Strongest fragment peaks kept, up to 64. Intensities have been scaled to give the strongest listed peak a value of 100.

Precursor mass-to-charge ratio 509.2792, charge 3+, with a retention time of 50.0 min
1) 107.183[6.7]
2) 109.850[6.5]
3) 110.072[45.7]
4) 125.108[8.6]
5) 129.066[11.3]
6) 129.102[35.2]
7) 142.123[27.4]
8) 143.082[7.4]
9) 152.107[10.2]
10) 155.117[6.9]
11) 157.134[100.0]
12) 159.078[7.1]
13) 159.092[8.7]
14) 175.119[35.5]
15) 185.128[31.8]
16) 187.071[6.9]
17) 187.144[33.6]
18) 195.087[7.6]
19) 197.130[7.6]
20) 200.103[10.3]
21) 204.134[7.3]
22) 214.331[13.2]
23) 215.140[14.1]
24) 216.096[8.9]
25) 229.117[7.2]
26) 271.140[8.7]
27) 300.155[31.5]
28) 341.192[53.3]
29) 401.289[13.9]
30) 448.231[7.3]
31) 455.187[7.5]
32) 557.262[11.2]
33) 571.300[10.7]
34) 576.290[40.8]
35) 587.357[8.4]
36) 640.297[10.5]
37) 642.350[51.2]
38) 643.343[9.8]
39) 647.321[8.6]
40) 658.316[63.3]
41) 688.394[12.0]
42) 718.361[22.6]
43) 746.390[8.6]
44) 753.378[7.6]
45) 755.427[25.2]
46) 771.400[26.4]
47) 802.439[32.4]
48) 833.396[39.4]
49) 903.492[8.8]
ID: KEELAAILTSEHGK, near certain
PTMs: none | Monoisotopic mass: 1524.8148 Da | Cleavages seen: 7 of 13 | Observed mass: 1524.816 Da
Ion assignments:
mz,ion
110.07,imm. H
129.10,y1-H2O
204.13,y2
341.19,y3
455.19,int. TSEH
557.26,y5
571.30,b5
640.30,y6-H2O
642.35,b6
658.32,y6
753.38,y7-H2O
755.43,b7
771.40,y7

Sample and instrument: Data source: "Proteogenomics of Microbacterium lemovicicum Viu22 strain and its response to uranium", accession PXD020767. The sample comes from Microbacterium sp. LEw-1055. Recorded for this sample: strain: Viu22. The digest was prepared with trypsin. For these measurements the instrument was Q Exactive HF.